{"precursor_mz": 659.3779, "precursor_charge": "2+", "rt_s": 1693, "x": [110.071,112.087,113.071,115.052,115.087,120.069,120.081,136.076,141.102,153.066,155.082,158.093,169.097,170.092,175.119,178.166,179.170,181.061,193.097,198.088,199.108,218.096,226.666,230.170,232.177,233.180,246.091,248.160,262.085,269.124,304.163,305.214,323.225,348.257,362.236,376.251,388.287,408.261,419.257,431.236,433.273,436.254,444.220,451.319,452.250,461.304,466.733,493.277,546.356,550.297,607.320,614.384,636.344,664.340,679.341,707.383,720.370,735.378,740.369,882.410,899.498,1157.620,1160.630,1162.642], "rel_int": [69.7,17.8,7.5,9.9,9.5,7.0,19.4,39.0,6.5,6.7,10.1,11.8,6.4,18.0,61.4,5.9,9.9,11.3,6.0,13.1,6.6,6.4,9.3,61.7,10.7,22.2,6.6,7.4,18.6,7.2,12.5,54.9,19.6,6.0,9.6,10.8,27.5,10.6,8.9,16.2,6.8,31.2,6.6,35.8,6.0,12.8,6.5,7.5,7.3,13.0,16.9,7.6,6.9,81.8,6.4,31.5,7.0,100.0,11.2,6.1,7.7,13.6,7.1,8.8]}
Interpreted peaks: 136.08: imm(Y), 305.21: intact tag, 362.24: b1, 419.26: b2, 451.32: y1, 614.38: y2, 899.50: y5
First choice: [TMTpro]-GGPGMYK[TMTpro], 0.90
Mods: a TMTpro tag on the N-terminus and a TMTpro tag on K7 | Monoisotopic mass: 1316.7408 Da | Intensity explained: 15% | Backbone bonds with an ion: 4 of 6 | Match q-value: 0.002 | Source protein: E3 ubiquitin-protein ligase MYCBP2 (MYCBP2, O75592) | Position in protein: 2586-2592 | Species: Homo sapiens | Residues the ladder does not order: P3-M5

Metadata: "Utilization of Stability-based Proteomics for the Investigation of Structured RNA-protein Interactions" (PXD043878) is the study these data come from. Species of origin: Homo sapiens. Sample conditions: strain: LNCaP; material: nuclear lysate. Proteolytic enzyme: trypsin. Instrument: Orbitrap Exploris 480 (fragmentation by HCD).